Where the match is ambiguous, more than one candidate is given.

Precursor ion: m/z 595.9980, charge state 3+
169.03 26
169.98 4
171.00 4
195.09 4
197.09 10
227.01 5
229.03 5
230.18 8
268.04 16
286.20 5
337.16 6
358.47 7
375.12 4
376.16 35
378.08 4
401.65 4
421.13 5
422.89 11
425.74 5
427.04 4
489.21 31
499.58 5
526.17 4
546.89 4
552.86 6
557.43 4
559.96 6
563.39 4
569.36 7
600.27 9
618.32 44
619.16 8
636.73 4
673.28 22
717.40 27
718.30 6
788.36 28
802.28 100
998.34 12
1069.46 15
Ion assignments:
m/z 376.16: y1 +K(tmt)
m/z 489.21: y2 +L
m/z 618.32: y3 +E
m/z 717.40: y4 +V
m/z 788.36: y5 +A
m/z 557.43: y8 2+ +EPV
m/z 673.28: b3 +(tmt)-Y(ph)SL
m/z 802.28: b4 +E
m/z 998.34: b6 +PV
m/z 499.58: b6 2+
m/z 1069.46: b7 +A
m/z 600.27: y3-H2O
m/z 526.17: b7-H2O 2+
m/z 619.16: y3 isotope
m/z 718.30: y4 isotope
Top candidate: (tmt)-Y(ph)SLEPVAVELK(tmt) (prob. 50%); or (tmt)-YS(ph)LEPVAVELK(tmt) (prob. 50%)
Protein: Phosphoglycerate kinase 1 (PGK1, P00558) | Position in protein: 76-86 | Precursor neutral mass: 1784.972 Da

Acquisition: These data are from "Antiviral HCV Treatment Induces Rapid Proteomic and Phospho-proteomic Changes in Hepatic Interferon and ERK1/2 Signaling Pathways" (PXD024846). The sample originates from Homo sapiens. The study asks how the liver proteome and phosphoproteome change when chronic hepatitis C is treated with direct-acting antivirals. Paired liver biopsies from 8 patients, taken before and immediately after treatment, were TMT-labelled and analysed for global proteins and phosphopeptides. Sample details: material: liver biopsy; clinical group: chronic hepatitis C virus infection; treatment: before and after direct-acting antiviral therapy mixed in TMT plex. Instrument of acquisition: Orbitrap Fusion. Fragment masses are of low resolution, good to about 0.5 m/z.